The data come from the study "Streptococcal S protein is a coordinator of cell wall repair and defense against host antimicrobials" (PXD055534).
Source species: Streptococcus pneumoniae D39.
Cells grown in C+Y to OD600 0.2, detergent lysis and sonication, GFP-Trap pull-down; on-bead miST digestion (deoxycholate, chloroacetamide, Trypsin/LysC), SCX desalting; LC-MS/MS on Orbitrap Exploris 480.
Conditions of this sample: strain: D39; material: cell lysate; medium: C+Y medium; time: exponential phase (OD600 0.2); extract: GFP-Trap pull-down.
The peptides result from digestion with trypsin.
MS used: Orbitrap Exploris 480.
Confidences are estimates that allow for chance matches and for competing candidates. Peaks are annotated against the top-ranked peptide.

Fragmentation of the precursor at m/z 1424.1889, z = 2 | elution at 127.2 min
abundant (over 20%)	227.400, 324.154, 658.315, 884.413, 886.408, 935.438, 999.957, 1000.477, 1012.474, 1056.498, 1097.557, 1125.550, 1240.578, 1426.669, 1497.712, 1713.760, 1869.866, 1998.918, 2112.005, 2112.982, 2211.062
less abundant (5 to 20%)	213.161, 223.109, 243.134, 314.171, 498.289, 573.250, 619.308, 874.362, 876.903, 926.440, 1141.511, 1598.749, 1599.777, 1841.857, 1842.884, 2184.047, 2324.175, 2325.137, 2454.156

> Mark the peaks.
223.11 [y(2) +GF], 324.15 [y(3) +T], 658.32 [b(6)], 884.41 [b(8) +PE], 1012.47 [b(9) +Q], 1125.55 [b(10) +I], 1240.58 [b(11) +D], 1426.67 [b(12) +W], 1497.71 [b(13) +A], 1598.75 [b(14) +T], 1713.76 [b(15) +D], 1869.87 [b(17) +GV], 935.44 [b(17)(2+)], 1998.92 [b(18) +E], 999.96 [b(18)(2+)], 2112.01 [b(19) +I], 1056.50 [b(19)(2+)], 2211.06 [b(20) +V], 2324.18 [b(21) +L], 619.31 [y(6)-H2O], 876.90 [b(16)-H2O(2+)], 926.44 [b(17)-H2O(2+)], 1097.56 [a(10)], 213.16 [internal IV], 243.13 [internal EI], 314.17 [internal LEA]

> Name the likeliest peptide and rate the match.
VSAERDPEQIDWATDGVEIVLEATGF - 0.99

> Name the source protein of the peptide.
Glyceraldehyde-3-phosphate dehydrogenase (gap, A0A0H2ZNS0), residues 74 to 99.

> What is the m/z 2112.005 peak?
The ion observed at m/z 2112.005 is b(19). It represents the first 19 residues (VSAERDPEQIDWATDGVEI), charge 1+.

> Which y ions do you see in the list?
y2 and y3.